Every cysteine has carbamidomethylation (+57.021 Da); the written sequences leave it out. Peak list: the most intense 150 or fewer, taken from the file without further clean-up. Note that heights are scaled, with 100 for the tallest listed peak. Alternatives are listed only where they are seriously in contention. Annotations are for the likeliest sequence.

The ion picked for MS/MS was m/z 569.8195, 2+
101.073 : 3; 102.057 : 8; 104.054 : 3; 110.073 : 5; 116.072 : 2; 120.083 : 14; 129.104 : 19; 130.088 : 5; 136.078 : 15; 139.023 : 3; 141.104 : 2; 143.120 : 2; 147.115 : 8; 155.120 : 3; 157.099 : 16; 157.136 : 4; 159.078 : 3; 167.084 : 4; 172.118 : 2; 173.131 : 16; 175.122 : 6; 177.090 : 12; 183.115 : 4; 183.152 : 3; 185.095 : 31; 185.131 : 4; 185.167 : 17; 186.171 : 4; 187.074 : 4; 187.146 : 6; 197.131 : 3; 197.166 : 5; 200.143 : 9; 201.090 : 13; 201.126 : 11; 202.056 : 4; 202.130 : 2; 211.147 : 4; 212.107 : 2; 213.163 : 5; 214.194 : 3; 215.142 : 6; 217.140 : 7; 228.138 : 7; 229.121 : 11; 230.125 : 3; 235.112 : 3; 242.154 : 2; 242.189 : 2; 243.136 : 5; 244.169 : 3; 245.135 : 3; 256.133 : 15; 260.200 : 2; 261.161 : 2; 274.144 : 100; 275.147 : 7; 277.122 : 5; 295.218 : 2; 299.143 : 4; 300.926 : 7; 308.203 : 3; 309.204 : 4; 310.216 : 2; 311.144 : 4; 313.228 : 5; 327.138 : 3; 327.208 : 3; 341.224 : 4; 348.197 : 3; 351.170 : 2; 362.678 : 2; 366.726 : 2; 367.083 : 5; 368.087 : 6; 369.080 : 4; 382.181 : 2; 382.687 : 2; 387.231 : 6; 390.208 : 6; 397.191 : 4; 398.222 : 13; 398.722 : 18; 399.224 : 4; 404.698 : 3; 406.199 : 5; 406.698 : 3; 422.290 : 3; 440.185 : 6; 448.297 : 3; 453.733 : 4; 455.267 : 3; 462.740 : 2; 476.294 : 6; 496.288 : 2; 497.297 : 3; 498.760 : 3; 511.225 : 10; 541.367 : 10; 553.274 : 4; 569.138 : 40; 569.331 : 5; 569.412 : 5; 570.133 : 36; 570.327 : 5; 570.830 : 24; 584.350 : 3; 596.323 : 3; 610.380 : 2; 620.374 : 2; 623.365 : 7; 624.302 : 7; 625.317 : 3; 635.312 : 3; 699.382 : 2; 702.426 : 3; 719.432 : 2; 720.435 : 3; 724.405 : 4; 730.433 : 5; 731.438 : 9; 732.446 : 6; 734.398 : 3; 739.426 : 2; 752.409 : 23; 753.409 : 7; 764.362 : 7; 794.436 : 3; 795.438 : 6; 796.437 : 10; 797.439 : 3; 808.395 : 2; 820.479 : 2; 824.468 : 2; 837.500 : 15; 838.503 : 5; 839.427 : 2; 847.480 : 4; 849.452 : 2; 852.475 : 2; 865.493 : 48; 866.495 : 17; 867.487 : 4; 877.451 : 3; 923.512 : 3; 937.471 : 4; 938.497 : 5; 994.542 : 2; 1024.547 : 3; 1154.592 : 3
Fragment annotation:
  177.090 y2+
  274.144 y3+
  387.231 y4+
  242.189 b2+
  313.228 b3+
  476.294 b4+
  623.365 b5+
  752.409 b6+
  865.493 b7+
  159.078 y2-H2O+
  256.133 y3-H2O+
  808.395 y7-H2O+
  295.218 b3-H2O+
  734.398 b6-H2O+
  847.480 b7-H2O+
  214.194 a2+
  448.297 a4+
  837.500 a7+
  348.197 LAY internal
  382.181 AYF internal
  390.208 FEL internal
  440.185 YFE internal
  511.225 AYFE internal
  553.274 YFEL internal
  102.057 E immonium
  120.083 F immonium
  136.078 Y immonium
  275.147 y3+ 13C
  753.409 b6+ 13C
  838.503 a7+ 13C
  866.495 b7+ 13C
What it could be: {"KLAYFELPSA": "confident, 98%"}
Modified residues: none | Formula: C55H83N11O15 | Mass error: +15.3 ppm | Matched intensity: 35% | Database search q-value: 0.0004 | From protein: Cupin domain-containing protein (MX635_01885, A0AAW8R666) | Precursor neutral mass: 1137.624 Da | Residues whose order the peaks leave open: K1-L2, S9-A10

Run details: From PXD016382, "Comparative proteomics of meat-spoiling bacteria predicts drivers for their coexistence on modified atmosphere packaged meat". Enzyme used for proteolysis: trypsin. Run on Q Exactive HF-X, fragmented with HCD.